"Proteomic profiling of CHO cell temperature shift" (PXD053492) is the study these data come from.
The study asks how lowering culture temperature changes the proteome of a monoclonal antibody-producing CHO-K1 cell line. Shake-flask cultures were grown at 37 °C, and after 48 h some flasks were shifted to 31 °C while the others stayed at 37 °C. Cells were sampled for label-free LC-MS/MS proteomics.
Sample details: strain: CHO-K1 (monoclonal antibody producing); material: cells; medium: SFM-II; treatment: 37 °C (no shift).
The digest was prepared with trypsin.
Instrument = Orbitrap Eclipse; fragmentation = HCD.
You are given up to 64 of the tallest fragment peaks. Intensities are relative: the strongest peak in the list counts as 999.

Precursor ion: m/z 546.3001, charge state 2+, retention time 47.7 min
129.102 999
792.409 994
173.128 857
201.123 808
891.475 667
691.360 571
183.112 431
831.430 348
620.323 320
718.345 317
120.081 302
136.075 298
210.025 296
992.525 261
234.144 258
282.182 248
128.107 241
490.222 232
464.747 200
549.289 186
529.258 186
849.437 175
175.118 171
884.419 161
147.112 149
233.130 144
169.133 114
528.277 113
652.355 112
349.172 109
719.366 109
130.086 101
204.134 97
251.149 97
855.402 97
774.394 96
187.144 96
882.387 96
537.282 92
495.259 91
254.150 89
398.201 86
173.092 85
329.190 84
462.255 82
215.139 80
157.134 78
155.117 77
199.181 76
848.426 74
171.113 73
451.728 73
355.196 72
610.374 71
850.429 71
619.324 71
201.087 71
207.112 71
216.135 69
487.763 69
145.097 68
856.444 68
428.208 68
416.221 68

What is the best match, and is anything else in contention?
VTVTAASLDSK (99%)

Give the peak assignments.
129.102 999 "y1-H2O"
792.409 994 "y8"
173.128 857 "a2"
201.123 808 "b2"
891.475 667 "y9"
691.360 571 "y7"
183.112 431 "b2-H2O"
831.430 348 "unknown"
620.323 320 "y6"
718.345 317 "unknown"
120.081 302 "unknown"
136.075 298 "unknown"
210.025 296 "unknown"
992.525 261 "y10"
234.144 258 "y2"
282.182 248 "b3-H2O"
128.107 241 "unknown"
490.222 232 "unknown"
464.747 200 "unknown"
549.289 186 "y5"
529.258 186 "unknown"
849.437 175 "unknown"
175.118 171 "unknown"
884.419 161 "unknown"
147.112 149 "y1"
233.130 144 "unknown"
169.133 114 "unknown"
528.277 113 "unknown"
652.355 112 "unknown"
349.172 109 "y3"
719.366 109 "unknown"
130.086 101 "y1-NH3"
204.134 97 "unknown"
251.149 97 "unknown"
855.402 97 "unknown"
774.394 96 "y8-H2O"
187.144 96 "unknown"
882.387 96 "unknown"
537.282 92 "unknown"
495.259 91 "unknown"
254.150 89 "unknown"
398.201 86 "unknown"
173.092 85 "internal-TA"
329.190 84 "unknown"
462.255 82 "y4"
215.139 80 "unknown"
157.134 78 "unknown"
155.117 77 "unknown"
199.181 76 "unknown"
848.426 74 "unknown"
171.113 73 "unknown"
451.728 73 "unknown"
355.196 72 "unknown"
610.374 71 "unknown"
850.429 71 "unknown"
619.324 71 "unknown"
201.087 71 "unknown"
207.112 71 "unknown"
216.135 69 "y2-H2O"
487.763 69 "y10-H2O++"
145.097 68 "internal-TA-CO"
856.444 68 "unknown"
428.208 68 "unknown"
416.221 68 "unknown"

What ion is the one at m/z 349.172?
m/z 349.172 = y3; the last 3 residues (DSK), charge 1+.